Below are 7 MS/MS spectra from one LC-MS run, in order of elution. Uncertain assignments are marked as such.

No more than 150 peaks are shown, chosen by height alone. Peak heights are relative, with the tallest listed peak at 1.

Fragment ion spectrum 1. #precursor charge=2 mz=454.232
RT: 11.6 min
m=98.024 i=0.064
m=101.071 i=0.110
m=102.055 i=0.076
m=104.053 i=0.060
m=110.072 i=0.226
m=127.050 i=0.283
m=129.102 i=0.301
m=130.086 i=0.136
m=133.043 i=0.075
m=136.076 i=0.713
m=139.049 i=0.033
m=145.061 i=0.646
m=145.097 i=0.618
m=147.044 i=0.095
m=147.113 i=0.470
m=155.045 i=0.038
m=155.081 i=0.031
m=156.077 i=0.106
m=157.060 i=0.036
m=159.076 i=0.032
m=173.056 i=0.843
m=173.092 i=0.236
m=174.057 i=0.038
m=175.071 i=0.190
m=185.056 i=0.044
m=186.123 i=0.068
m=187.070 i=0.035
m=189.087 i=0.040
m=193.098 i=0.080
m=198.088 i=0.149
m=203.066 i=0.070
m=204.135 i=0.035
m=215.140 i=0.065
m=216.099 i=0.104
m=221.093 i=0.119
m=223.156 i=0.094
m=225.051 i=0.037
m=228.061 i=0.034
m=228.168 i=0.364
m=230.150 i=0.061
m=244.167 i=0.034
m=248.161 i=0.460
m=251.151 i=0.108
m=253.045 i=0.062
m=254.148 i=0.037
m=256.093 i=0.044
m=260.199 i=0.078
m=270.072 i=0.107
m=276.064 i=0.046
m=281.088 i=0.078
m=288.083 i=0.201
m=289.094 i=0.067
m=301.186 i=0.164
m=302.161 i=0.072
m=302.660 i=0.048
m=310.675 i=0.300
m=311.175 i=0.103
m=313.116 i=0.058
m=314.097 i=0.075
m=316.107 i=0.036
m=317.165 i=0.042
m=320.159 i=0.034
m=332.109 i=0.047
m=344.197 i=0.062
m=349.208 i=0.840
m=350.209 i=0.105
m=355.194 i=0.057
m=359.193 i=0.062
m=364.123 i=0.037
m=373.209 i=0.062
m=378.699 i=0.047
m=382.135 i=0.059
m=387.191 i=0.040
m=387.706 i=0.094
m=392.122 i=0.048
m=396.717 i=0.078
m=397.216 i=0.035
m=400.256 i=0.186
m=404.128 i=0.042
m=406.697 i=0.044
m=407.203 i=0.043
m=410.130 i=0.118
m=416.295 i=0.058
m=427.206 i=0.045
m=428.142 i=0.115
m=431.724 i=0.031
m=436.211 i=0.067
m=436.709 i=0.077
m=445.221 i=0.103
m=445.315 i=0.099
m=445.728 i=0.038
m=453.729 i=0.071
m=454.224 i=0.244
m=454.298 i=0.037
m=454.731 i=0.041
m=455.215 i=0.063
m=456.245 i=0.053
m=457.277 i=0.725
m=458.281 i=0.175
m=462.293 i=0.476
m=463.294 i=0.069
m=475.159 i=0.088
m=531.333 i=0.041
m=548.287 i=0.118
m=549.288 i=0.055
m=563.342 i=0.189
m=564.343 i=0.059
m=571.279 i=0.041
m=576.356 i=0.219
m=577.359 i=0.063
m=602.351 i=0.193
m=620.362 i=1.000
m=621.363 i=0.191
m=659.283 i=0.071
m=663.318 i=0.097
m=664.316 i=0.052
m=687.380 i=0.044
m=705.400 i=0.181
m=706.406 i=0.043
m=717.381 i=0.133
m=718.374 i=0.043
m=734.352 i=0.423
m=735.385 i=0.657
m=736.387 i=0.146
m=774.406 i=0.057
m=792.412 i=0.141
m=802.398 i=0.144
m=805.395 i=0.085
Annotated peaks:
y1 +K 147.113
y2 +L 260.199
y3 +K[Carbamidomethyl] 445.315
y4 +M 576.356
y5 +E 705.400
y6++ +S 396.717
b2 +DS 203.066
b3 +E 332.109
y1-H2O 129.102
y1-NH3 130.086
y5-H2O 687.380
y5-H2O++ 344.197
b2-H2O 185.056
b3-H2O 314.097
a2 175.071
prec-H2O++ 445.221
immonium E 102.055
immonium M 104.053
y6++ isotope 397.216
y4 isotope 577.359
y5 isotope 706.406
ID: DSEMK[Carbamidomethyl]LK, probability 40%

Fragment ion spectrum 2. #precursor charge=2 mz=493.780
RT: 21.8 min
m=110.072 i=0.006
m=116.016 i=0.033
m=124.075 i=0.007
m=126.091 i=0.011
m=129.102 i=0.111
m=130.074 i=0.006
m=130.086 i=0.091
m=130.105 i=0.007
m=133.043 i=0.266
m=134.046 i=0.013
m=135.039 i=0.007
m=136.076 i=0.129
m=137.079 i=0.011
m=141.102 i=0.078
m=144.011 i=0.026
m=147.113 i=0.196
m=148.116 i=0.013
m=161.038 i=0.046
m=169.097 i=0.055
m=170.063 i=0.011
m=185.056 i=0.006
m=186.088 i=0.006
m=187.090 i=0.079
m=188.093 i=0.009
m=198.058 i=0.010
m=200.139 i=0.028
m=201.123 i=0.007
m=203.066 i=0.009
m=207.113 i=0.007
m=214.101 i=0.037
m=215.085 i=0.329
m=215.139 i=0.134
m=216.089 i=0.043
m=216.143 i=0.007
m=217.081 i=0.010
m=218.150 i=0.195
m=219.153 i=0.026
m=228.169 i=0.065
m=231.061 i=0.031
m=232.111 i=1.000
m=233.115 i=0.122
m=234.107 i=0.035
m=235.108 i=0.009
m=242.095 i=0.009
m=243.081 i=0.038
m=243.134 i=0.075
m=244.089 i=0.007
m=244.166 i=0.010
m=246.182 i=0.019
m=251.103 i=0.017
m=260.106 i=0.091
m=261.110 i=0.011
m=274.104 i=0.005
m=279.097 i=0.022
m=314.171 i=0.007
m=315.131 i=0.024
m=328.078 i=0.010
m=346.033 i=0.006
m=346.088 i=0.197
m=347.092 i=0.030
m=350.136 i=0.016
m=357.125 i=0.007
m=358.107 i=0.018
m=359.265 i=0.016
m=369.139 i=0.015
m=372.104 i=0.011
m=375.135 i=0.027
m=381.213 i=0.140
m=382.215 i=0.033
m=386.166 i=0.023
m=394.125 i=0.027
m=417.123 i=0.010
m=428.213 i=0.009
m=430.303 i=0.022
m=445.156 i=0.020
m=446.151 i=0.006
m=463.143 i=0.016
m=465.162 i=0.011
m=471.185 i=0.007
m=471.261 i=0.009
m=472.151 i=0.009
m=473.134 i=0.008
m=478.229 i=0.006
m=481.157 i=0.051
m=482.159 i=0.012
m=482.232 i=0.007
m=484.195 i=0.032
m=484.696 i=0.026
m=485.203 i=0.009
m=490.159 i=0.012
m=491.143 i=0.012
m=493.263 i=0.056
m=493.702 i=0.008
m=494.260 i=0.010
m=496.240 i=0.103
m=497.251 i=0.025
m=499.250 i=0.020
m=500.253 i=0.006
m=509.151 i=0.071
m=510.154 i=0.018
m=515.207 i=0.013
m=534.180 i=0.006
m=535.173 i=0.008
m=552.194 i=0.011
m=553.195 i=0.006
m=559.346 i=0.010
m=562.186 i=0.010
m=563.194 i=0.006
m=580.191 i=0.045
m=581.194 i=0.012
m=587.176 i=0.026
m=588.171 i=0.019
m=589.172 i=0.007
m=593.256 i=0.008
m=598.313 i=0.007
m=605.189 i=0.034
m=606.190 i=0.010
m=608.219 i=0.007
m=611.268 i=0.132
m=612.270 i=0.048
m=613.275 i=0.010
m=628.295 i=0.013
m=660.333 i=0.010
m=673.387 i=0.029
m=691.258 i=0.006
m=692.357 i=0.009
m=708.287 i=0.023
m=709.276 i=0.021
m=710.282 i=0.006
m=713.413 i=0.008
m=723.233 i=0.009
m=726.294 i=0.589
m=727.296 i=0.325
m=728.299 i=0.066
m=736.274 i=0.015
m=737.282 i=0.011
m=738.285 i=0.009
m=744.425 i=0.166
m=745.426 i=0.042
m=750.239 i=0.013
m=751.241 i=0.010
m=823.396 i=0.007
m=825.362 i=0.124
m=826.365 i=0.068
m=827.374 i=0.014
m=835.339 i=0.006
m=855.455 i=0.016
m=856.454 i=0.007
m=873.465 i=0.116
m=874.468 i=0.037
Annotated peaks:
y1 +K 147.113
y2 +V 246.182
y3 +L 359.265
y5 +AE 559.346
b3 +[Formyl]-QSA 315.131
b4 +L 428.213
b5 +A 499.250
b6 +E 628.295
y1-H2O 129.102
y1-NH3 130.086
y2-H2O 228.169
b6-NH3 611.268
y1-H2O isotope 130.105
y1 isotope 148.116
b5 isotope 500.253
b6-NH3 isotope 612.270
b6-NH3 2nd isotope 613.275
ID: [Formyl]-QSALAELVK, probability 40%

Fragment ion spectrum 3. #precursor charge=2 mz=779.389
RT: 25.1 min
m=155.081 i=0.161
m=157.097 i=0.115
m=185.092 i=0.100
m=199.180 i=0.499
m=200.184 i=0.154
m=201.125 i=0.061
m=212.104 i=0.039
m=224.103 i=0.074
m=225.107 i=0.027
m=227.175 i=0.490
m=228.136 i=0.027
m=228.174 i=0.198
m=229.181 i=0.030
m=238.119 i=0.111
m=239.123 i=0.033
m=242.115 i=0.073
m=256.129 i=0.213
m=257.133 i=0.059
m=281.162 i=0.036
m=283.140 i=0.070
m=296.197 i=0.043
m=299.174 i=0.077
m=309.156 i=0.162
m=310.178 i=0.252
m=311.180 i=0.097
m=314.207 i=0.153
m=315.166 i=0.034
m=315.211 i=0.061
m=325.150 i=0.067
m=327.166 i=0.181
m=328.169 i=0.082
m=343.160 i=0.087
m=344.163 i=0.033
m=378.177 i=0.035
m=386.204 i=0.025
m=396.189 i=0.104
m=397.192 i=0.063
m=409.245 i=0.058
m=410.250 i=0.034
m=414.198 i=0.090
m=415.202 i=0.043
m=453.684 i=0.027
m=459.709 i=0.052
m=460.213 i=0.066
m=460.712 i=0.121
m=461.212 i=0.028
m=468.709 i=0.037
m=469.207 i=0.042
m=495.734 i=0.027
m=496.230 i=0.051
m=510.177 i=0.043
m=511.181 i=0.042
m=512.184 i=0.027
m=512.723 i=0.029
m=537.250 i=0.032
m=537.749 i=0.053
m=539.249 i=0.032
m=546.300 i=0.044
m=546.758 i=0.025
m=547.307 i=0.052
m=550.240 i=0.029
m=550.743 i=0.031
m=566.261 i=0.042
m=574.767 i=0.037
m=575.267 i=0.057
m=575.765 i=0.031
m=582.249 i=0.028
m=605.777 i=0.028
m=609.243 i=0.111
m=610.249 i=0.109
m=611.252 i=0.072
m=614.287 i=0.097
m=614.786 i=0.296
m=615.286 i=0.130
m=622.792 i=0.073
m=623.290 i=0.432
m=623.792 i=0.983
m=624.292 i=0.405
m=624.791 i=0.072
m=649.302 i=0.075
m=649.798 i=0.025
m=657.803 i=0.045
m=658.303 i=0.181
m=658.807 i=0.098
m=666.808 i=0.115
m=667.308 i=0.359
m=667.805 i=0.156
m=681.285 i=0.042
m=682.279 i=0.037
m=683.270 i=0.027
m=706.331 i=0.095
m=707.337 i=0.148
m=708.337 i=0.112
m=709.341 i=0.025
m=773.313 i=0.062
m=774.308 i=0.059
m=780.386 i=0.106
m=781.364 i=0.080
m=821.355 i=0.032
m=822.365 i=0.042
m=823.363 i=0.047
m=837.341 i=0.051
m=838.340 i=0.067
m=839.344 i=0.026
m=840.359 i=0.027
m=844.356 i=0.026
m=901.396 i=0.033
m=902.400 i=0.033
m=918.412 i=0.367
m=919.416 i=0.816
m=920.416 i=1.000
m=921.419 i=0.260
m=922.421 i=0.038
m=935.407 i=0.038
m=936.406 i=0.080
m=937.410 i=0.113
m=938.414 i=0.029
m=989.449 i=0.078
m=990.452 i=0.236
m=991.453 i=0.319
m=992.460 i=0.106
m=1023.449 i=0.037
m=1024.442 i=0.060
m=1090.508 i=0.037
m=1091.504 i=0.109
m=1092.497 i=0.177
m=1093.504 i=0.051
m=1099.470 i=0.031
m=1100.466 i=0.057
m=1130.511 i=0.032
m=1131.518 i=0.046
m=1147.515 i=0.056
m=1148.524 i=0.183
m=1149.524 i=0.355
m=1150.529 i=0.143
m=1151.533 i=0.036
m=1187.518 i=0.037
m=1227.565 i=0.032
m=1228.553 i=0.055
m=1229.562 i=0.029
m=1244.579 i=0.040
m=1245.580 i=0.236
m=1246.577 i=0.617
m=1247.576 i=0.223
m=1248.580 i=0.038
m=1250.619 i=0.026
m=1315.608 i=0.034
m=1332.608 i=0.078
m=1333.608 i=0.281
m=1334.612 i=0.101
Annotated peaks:
y2 +YK 310.178
y3 +V 409.245
y4 +H 546.300
y5 +C[Carbamidomethyl] 706.331
y6 +D 821.355
y7 +P 918.412
y7++ 459.709
y8 +A 989.449
y9 +T 1090.508
y10 +G 1147.515
y11 +P 1244.579
y11++ 622.792
b2 +LL 227.175
b3 +S 314.207
b11 1149.524
b11++ 575.267
y7-NH3 901.396
y9-NH3++ 537.250
y10-NH3 1130.511
y11-NH3 1227.565
y11-NH3++ 614.287
y12-NH3++ 657.803
b3-H2O 296.197
b11-H2O 1131.518
b11-H2O++ 566.261
a2 199.180
SPG-H2O internal 224.103
PGT-H2O internal 238.119
SPG internal 242.115
PGT internal 256.129
PGTA internal 327.166
SPGT internal 343.160
PDC[Carbamidomethyl]H internal 510.177
PDC[Carbamidomethyl]HV internal 609.243
a2 isotope 200.184
SPG-H2O internal isotope 225.107
PGT-H2O internal isotope 239.123
PGT internal isotope 257.133
y2 isotope 311.180
b3 isotope 315.211
PGTA internal isotope 328.169
SPGT internal isotope 344.163
y3 isotope 410.250
b11++ isotope 575.765
y7-NH3 isotope 902.400
b11 isotope 1150.529
b11 2nd isotope 1151.533
ID: LLSPGTAPDC[Carbamidomethyl]HVYK, probability 99%

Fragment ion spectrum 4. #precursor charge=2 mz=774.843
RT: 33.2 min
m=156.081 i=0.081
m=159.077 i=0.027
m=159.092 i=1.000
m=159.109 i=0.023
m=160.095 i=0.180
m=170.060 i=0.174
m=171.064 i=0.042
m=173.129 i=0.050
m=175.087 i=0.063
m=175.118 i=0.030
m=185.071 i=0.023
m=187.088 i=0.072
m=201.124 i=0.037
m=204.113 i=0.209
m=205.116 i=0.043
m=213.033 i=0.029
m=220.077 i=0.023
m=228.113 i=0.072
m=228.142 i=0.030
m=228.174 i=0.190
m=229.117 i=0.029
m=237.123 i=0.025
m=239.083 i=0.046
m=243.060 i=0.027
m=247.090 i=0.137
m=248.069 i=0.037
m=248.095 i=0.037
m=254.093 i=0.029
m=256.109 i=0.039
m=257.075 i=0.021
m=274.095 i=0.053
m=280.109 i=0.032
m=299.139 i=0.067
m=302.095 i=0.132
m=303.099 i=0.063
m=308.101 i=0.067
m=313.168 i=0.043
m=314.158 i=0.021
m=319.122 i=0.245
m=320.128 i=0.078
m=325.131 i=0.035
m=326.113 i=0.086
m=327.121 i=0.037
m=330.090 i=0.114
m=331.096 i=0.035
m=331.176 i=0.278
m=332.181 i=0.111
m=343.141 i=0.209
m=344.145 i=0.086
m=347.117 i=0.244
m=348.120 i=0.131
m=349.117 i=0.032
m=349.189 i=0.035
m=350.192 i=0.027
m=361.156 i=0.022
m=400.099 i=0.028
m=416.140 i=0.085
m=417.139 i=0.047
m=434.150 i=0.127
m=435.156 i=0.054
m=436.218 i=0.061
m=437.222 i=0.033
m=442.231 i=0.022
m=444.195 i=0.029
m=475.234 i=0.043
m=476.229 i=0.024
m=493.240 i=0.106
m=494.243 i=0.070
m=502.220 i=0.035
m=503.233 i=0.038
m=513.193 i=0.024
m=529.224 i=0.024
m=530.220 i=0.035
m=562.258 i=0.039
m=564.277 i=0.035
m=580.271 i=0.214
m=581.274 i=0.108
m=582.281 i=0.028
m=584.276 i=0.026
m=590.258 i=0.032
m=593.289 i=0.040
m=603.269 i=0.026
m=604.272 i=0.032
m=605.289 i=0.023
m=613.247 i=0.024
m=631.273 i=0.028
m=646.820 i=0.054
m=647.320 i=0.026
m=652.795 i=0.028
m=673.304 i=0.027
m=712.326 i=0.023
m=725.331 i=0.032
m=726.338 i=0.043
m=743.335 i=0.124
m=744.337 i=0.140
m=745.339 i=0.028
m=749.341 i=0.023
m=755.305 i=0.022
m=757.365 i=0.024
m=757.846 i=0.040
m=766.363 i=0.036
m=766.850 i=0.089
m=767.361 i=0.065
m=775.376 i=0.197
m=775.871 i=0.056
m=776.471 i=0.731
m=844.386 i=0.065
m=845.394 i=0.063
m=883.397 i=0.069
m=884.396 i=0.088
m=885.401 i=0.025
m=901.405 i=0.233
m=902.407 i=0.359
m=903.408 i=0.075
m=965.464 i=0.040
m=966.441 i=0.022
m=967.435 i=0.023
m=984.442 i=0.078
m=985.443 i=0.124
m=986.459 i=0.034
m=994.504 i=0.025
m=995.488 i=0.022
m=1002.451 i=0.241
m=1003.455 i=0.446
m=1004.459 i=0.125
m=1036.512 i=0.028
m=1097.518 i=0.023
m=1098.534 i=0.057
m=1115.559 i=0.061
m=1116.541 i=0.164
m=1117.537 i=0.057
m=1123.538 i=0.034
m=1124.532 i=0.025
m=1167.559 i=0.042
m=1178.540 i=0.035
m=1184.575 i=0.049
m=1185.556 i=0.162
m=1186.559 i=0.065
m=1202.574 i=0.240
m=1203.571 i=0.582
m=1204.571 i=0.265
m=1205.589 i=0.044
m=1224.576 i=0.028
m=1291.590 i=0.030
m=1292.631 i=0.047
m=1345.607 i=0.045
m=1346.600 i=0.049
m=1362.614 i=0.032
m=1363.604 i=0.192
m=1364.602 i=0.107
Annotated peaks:
y2 +W[Oxidation]K 349.189
y3 +S 436.218
y4 +G 493.240
y5 +S 580.271
y6 +Y 743.335
y7 +T 844.386
y8 +G 901.405
y9 +T 1002.451
y11 +SL 1202.574
y12 +C[Carbamidomethyl] 1362.614
b2 +WC[Carbamidomethyl] 347.117
b3 +S 434.150
y2-H2O 331.176
y4-H2O 475.234
y5-H2O 562.258
y6-H2O 725.331
y8-H2O 883.397
y9-H2O 984.442
y10-H2O 1097.518
b3-H2O 416.140
b4-H2O 529.224
a2 319.122
C[Carbamidomethyl]SL-H2O internal 343.141
C[Carbamidomethyl]SL internal 361.156
immonium W 159.092
immonium W isotope 160.095
a2 isotope 320.128
y2-H2O isotope 332.181
C[Carbamidomethyl]SL-H2O internal isotope 344.145
b3 isotope 435.156
y3 isotope 437.222
y4 isotope 494.243
y5 isotope 581.274
y5 2nd isotope 582.281
y7 isotope 845.394
ID: WC[Carbamidomethyl]SLTGTYSGSW[Oxidation]K, probability 75%

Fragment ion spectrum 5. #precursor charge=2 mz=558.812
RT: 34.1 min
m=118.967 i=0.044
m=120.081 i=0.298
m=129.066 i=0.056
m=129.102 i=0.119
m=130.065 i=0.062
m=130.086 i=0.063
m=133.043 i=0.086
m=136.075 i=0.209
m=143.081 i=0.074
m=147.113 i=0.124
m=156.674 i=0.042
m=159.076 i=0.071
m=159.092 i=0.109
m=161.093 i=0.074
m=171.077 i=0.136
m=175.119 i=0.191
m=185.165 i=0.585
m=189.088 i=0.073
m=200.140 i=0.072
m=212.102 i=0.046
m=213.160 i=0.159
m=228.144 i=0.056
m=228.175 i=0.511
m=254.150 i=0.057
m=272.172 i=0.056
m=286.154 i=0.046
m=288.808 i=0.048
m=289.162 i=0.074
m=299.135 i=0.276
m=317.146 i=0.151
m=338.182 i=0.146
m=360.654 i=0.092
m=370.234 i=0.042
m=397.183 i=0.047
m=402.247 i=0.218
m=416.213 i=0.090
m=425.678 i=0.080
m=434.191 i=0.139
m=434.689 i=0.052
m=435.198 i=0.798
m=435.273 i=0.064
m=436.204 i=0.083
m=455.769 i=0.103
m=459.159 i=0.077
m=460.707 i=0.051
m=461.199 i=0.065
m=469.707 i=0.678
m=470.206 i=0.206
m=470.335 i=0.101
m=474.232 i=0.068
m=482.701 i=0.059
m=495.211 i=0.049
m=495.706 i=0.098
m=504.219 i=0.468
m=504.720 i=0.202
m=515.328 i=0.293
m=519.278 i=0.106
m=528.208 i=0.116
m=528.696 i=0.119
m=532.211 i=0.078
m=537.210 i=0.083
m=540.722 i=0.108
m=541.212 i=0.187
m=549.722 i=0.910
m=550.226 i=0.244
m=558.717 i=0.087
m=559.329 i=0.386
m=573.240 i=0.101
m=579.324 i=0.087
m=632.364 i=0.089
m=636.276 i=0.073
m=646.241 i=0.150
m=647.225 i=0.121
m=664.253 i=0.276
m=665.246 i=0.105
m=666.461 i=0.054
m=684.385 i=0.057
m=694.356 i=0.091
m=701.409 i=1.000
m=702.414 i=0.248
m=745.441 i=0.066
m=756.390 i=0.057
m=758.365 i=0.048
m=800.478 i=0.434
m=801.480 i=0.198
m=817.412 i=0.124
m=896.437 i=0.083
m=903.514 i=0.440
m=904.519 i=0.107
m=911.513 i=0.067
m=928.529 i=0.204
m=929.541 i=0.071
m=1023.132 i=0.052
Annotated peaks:
y1 +R 175.119
y2 +N 289.162
y3 +L 402.247
y4 +I 515.328
y5 +W 701.409
y6 +V 800.478
y7 +Q 928.529
b2 +ST 189.088
b3 +Q 317.146
b4 +V 416.213
y5-NH3 684.385
y7-NH3 911.513
b2-H2O 171.077
b3-H2O 299.135
a2 161.093
immonium W 159.092
y5 isotope 702.414
y6 isotope 801.480
y7 isotope 929.541
ID: STQVWILNR, probability 99%

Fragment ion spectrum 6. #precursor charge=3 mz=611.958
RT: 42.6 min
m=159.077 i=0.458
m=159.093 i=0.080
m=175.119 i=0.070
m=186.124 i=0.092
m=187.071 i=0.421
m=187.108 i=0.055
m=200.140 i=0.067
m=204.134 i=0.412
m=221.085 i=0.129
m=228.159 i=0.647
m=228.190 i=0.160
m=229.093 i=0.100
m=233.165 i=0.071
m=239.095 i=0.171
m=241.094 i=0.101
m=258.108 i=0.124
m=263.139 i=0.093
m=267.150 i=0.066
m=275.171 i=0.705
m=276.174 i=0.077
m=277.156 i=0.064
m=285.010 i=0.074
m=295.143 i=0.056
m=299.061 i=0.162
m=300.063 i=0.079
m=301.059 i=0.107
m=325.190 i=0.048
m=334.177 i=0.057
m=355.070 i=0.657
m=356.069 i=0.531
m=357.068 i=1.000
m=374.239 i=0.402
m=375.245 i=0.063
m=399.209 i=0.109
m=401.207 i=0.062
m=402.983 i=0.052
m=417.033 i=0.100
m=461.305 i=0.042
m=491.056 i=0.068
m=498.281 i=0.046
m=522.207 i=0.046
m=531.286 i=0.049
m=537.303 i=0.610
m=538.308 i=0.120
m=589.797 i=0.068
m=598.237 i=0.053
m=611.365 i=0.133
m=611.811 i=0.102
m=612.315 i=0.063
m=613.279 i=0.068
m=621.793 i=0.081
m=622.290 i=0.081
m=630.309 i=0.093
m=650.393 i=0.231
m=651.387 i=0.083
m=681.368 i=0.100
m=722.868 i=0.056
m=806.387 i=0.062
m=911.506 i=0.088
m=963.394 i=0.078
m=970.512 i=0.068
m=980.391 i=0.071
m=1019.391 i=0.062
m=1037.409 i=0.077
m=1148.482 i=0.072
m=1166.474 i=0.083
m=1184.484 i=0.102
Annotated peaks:
y2 +GK 204.134
y3 +A 275.171
y4 +V 374.239
y5 +Y 537.303
y6 +I 650.393
y9 +GGF 911.506
b2 +GE 187.071
b3 +A 258.108
b10 980.391
b11 +G 1037.409
b12 +F 1184.484
y2-H2O 186.124
y2-NH3 187.108
y12-H2O++ 630.309
b11-H2O 1019.391
b12-H2O 1166.474
a2 159.077
YV internal 263.139
IY internal 277.156
YVA internal 334.177
y3 isotope 276.174
y4 isotope 375.245
y5 isotope 538.308
ID: GEADALNLDGGFIYVAGK + an aluminium ion in place of three protons (+23.958 Da) (site open), probability 90%

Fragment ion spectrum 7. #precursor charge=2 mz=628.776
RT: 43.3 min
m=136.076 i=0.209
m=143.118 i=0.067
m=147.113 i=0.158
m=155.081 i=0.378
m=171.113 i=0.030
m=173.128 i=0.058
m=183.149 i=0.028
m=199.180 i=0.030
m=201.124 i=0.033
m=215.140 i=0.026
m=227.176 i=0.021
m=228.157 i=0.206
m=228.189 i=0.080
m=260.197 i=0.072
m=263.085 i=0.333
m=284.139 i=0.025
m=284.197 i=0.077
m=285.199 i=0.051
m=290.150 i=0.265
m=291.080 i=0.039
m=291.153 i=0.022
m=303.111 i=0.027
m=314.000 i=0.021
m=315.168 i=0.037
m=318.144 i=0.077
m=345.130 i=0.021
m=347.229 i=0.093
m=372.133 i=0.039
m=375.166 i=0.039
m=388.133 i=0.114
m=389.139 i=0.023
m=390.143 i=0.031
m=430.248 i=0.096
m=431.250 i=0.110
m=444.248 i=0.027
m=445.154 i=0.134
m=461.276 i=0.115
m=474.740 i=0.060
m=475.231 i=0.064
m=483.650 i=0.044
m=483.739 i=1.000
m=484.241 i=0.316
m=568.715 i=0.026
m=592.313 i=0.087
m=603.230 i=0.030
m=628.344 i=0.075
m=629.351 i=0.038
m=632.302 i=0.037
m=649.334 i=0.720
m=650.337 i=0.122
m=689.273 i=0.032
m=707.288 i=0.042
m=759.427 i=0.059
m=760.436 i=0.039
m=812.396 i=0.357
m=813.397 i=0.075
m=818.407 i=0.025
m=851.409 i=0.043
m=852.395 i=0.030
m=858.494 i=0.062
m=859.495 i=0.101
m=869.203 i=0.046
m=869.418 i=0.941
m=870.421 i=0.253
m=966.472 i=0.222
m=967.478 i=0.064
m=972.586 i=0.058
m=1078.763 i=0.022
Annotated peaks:
y1 +K 147.113
y2 +L 260.197
y3 +S 347.229
y4 +N 461.276
y5 +M 592.313
y6 +G 649.334
y7 +Y 812.396
y8 +G 869.418
y9 +P 966.472
y9++ 483.739
b2 +C[Pyro-carbamidomethyl]F 291.080
b3 +P 388.133
b4 +G 445.154
y4-NH3 444.248
y6-NH3 632.302
y8-H2O 851.409
y8-NH3 852.395
y9-NH3++ 475.231
a2 263.085
PG internal 155.081
SL-CO internal 173.128
SL internal 201.124
GMN internal 303.111
NSL internal 315.168
PGY internal 318.144
PGYG internal 375.166
GMNS internal 390.143
immonium Y 136.076
b3 isotope 389.139
y9++ isotope 484.241
y6 isotope 650.337
y7 isotope 813.397
y8 isotope 870.421
y9 isotope 967.478
ID: C[Pyro-carbamidomethyl]FPGYGMNSLK, probability 75%

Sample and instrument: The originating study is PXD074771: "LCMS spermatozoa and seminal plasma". Sample species: Equus caballus. Sample details: material: spermatozoa (semen pellet). Peptides were produced with trypsin as the protease. Spectra from Q Exactive HF, fragmentation method HCD.